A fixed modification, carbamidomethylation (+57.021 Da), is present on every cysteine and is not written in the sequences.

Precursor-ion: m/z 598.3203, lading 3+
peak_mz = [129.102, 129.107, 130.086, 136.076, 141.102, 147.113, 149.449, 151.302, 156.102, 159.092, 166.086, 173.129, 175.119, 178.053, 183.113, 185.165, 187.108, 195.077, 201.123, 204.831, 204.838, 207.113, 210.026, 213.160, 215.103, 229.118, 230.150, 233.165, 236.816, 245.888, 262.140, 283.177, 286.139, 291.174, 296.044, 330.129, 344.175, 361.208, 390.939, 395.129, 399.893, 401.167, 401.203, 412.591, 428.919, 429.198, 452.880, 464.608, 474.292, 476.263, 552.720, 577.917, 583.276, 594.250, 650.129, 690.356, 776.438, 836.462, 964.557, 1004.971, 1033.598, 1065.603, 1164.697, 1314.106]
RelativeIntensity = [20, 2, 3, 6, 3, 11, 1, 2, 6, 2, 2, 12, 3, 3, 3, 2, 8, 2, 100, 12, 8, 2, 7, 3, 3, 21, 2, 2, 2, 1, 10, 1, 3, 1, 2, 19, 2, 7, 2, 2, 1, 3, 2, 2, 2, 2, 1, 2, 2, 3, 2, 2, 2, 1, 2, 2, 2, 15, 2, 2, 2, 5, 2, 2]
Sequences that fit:
1) DIVDDVATKPQHIVDK 0.99
Modifications: none
Elemental formula: C78H129N21O27
Share of listed intensity explained: 68%
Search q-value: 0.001
Observed mass: 1791.939 Da
Labelled peaks:
201.123: a2
229.118: b2
129.102: y1-H2O
330.129: int. VDD
836.462: y7
147.113: y1
262.140: y2
187.108: int. VD-CO
361.208: y3
1065.603: y9
401.167: int. DDVA
286.139: int. DVA
130.086: y1-NH3
215.103: int. VD
213.160: int. IV
476.263: int. PQHI
230.150: int. TK
690.356: int. PQHIVD
185.165: int. IV-CO
474.292: y4
429.198: int. VDDV
964.557: y8

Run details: Proteolysis was carried out with trypsin. The mass spectrometer was Q Exactive.